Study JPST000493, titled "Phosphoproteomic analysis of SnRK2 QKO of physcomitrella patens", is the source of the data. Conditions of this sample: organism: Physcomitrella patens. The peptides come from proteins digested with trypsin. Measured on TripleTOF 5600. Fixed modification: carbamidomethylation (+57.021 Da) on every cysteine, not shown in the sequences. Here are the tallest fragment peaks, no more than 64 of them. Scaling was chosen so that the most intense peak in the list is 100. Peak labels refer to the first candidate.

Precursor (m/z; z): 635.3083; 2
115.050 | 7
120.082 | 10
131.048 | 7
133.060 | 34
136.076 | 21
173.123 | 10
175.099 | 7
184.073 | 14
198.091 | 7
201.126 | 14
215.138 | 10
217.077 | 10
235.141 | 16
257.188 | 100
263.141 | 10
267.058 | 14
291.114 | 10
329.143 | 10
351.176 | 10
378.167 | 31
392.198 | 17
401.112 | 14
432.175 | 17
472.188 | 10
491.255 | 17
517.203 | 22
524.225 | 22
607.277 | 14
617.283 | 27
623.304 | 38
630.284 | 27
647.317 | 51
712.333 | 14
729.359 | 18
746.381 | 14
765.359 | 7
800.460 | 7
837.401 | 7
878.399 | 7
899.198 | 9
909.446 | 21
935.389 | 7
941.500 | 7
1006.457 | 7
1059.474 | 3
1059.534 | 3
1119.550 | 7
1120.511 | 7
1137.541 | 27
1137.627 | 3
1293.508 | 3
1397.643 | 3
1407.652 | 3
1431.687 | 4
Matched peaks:
115.050,y1-H2O
120.082,imm F
133.060,y1
136.076,imm Y
378.167,internal VYD
517.203,b5-NH3
524.225,y4
623.304,y5
630.284,b6-NH3
647.317,b6
729.359,b7-NH3
746.381,b7
909.446,b8
1006.457,b9-H2O
1119.550,b10-H2O
1120.511,b10-NH3
1137.541,b10
First choice: GTNFNIVYDIN (60%)
Neutral mass: 1268.602 Da